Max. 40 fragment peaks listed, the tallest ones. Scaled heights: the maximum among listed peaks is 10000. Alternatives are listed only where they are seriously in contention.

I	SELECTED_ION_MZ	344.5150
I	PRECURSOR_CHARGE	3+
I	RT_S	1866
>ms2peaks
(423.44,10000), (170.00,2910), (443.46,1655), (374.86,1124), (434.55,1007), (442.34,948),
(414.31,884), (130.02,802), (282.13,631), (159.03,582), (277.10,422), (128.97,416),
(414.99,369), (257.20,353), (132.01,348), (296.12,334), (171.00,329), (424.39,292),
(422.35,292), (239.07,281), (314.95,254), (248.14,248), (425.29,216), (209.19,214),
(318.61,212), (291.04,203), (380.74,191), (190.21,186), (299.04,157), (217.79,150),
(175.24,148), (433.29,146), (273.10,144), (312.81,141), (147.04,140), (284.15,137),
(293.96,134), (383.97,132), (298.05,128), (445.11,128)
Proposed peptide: WPGEKWTK
Confidence in the match: 99%
Molecular formula: C50H70N12O12
Precursor error: -0.4 ppm
Explained intensity: 54%
Bonds covered: 4 of 7
Organism: Gallus gallus
Neutral mass: 1030.523 Da
Order taken from the database: G3-W6
Ions assigned: 248.14 -> y2, 374.86 -> y6++, 423.44 -> y7++, 443.46 -> b7++, 130.02 -> y1-NH3, 414.31 -> y7-H2O++

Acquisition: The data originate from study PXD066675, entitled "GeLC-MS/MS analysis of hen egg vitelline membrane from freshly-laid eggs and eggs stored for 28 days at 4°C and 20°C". The sample analysed here came from Gallus gallus. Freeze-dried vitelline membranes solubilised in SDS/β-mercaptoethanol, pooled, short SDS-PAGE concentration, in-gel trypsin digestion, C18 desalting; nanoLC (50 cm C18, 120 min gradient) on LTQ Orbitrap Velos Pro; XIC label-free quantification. Experimental condition: strain: Lohmann Tradition laying hens; material: egg vitelline membrane; time: 28 days storage; treatment: storage at 4 °C. Proteins were subjected to digestion with trypsin. Analysis was carried out on LTQ Orbitrap Velos. Low-resolution MS/MS; allow 0.5 m/z on fragment masses.